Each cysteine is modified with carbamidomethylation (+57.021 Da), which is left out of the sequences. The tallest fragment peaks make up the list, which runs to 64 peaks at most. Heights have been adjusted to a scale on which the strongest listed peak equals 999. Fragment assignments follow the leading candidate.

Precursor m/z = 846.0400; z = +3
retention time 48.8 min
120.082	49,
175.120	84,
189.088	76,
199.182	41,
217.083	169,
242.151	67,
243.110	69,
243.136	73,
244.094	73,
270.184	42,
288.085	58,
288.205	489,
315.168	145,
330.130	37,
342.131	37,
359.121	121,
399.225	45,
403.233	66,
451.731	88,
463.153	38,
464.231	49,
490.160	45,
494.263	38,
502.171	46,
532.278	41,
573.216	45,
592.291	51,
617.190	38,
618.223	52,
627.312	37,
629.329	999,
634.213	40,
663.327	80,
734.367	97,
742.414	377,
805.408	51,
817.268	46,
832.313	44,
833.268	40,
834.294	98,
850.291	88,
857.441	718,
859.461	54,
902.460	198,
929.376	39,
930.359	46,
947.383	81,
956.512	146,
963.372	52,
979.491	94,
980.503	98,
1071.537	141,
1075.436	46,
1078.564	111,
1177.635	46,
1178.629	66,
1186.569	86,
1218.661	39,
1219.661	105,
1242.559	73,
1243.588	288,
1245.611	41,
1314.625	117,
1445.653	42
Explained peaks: 175.120 (y(1)); 288.205 (y(2)); 403.233 (y(3)); 532.278 (y(4)); 629.329 (y(5)); 315.168 (y(5)++); 742.414 (y(6)); 857.441 (y(7)); 956.512 (y(8)); 1071.537 (y(9)); 1186.569 (y(10)); 1243.588 (y(11)); 1314.625 (y(12)); 217.083 (b(2)); 463.153 (b(4)); 834.294 (b(7)); 947.383 (b(8)); 1075.436 (b(9)); 817.268 (b(7)-NH3); 929.376 (b(8)-H2O); 930.359 (b(8)-NH3); 189.088 (a(2)); 242.151 (QI internal); 243.110 (NQ internal); 244.094 (EN internal); 288.085 (GDD internal); 330.130 (DDV internal); 342.131 (PED internal); 359.121 (DEN internal); 490.160 (MDEN internal)
Assignment: SEMDENQIQM[+15.9949]AGDDVDLPEDLR
Reliability: 99%
PTMs: oxidation on M10
Elemental formula: C101H162N28O44S2
Cleavages seen: 17 of 21
Source protein: Complexin-4 (CPLX4, Q7Z7G2)
Location: 86-107
Taxon: Homo sapiens

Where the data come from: This sample is of Homo sapiens origin. The proteins were cleaved with trypsin. For these spectra the fragmentation method was HCD.